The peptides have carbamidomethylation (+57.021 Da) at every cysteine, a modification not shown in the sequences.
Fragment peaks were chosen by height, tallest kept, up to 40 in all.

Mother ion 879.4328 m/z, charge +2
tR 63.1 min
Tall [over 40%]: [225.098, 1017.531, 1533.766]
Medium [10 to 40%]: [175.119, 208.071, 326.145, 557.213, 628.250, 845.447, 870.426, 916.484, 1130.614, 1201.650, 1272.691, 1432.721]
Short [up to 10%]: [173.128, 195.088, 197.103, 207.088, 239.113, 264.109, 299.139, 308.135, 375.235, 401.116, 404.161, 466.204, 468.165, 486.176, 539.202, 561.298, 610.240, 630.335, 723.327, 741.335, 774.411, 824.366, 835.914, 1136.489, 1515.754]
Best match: SHTCAALTAANVGETVR
Reliability: 0.99
Molecular formula: C71H120N24O26S; Precursor mass error: -0.9 ppm; Taxon: Ruegeria pomeroyi; Neutral mass: 1756.851 Da
Peak identities: y(1) at 175.12 | y(3) at 375.24 | y(5) at 561.30 | y(7) at 774.41 | y(8) at 845.45 | y(9) at 916.48 | y(10) at 1017.53 | y(11) at 1130.61 | y(12) at 1201.65 | y(13) at 1272.69 | y(14) at 1432.72 | y(15) at 1533.77 | y(16)++ at 835.91 | b(2) at 225.10 | b(3) at 326.15 | b(4) at 486.18 | b(5) at 557.21 | b(6) at 628.25 | b(7) at 741.34 | y(15)-H2O at 1515.75 | b(2)-H2O at 207.09 | b(3)-H2O at 308.14 | b(4)-H2O at 468.17 | b(5)-H2O at 539.20 | b(6)-H2O at 610.24 | b(7)-H2O at 723.33 | b(8)-H2O at 824.37 | a(2) at 197.10 | precursor-H2O++ at 870.43 | int HT at 239.11 | int TCAA at 404.16

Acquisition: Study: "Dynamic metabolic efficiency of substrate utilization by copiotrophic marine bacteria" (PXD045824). The study's record names Alteromonas macleodii and Ruegeria pomeroyi DSS-3. The sample: strain: DSS-3; material: cells; medium: acetate. The protease here was trypsin. The instrument in this experiment was Orbitrap Fusion.